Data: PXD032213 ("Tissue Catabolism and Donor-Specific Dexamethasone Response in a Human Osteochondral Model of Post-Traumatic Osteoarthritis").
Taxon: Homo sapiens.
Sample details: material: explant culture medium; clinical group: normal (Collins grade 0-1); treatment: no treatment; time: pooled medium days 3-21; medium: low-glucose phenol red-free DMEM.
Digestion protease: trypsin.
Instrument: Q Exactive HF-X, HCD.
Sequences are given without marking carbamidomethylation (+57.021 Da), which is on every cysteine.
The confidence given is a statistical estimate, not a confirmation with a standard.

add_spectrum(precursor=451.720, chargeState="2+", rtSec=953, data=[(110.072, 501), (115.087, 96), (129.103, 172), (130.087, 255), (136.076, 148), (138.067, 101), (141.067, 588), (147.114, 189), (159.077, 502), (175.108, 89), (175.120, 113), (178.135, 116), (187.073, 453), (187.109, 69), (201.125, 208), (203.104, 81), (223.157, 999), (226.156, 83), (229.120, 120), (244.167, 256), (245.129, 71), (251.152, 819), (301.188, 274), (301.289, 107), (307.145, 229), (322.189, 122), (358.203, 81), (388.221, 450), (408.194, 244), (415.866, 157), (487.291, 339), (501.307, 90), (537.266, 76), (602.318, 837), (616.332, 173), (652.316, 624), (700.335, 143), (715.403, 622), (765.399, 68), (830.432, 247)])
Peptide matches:
1. TTYNFEK [0.60]
Precursor neutral mass: 901.425 Da
Fragment assignments: 129.103 (y1-H2O), 130.087 (y1-NH3), 136.076 (Imm-Y), 147.114 (y1), 175.108 (a2), 203.104 (b2), 537.266 (y4), 700.335 (y5)